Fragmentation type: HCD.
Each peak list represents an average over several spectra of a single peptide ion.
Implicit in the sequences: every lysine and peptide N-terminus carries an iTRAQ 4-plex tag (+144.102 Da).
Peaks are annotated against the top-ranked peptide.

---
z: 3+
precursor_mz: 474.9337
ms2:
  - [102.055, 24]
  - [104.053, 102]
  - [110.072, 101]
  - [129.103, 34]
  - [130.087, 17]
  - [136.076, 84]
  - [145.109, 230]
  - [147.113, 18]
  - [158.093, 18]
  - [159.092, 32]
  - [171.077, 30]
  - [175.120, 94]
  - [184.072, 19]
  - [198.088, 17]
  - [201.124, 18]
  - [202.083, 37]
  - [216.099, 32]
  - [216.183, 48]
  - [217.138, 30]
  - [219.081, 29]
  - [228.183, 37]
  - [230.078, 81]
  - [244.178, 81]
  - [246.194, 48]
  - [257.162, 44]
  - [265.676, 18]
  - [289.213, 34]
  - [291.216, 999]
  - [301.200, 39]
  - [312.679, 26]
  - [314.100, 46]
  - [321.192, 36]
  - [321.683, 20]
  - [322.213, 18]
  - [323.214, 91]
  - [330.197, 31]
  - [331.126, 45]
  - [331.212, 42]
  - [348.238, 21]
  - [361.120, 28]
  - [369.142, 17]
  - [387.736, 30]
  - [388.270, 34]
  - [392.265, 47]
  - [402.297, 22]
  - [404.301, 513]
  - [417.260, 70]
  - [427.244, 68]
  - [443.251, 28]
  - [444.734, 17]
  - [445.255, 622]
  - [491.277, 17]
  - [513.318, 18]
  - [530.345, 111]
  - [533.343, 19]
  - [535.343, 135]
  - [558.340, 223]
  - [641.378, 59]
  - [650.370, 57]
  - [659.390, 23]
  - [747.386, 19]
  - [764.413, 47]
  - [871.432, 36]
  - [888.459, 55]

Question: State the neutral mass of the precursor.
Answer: Evaluating 3 × (m/z − 1.00728) gives 1421.779 Da.

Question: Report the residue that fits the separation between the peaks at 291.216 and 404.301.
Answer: Measured gap 113.085 versus residue mass 113.084: a match to leucine or isoleucine (L/I).

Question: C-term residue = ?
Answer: That is lysine (K).

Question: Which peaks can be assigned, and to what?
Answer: y1 +K 291.216 | y2 +I 404.301 | y3 +M 535.343 | y4 +D 650.370 | y5 +N 764.413 | b1 +V 244.178 | b2 +S 331.212 | b3 +N 445.255 | b4 +I 558.340 | b5 +T 659.390 | b7 +ND 888.459 | y5-17 747.386 | b3-18 427.244 | b5-18 641.378 | b7-17 871.432 | a1 216.183 | a3 417.260 | a4 530.345 | int. SN-18 184.072 | int. TN-18 198.088 | int. SN 202.083 | int. TN 216.099 | int. ND 230.078 | int. TND 331.126 | int. NDM 361.120 | imm M 104.053 | tag ion 145.109

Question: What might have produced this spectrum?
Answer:
  VSNITNDMIK: 0.99